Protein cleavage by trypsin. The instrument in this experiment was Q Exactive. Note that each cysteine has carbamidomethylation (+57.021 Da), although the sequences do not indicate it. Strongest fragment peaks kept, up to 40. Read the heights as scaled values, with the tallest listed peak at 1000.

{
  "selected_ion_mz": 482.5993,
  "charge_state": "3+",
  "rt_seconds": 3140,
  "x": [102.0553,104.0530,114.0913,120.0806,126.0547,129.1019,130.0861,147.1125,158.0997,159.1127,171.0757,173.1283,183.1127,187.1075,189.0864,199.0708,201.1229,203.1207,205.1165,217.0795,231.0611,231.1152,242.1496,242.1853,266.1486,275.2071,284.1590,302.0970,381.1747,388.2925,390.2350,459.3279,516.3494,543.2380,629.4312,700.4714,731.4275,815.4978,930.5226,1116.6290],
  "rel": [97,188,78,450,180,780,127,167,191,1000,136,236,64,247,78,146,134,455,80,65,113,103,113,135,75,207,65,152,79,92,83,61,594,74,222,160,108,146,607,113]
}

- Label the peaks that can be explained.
  a1+ (102.0553), y1-H2O+ (129.1019), y1-NH3+ (130.0861), y1+ (147.1125), a2+ (189.0864), b2-H2O+ (199.0708), b2+ (217.0795), internal-AIG (242.1496), y2+ (275.2071), internal-DDA (302.0970), y3+ (388.2925), y4+ (459.3279), y5+ (516.3494), y6+ (629.4312), y7+ (700.4714), y8+ (815.4978), y9+ (930.5226), y11+ (1116.6290)

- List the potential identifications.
  ESISVDDAIGALKK
Est. probability: 0.99

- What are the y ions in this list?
  y1, y2, y3, y4, y5, y6, y7, y8, y9 and y11.

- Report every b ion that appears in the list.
  b2.

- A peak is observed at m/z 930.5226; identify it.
  What appears at m/z 930.5226 is y9+, namely the last 9 residues (DDAIGALKK), charge 1+.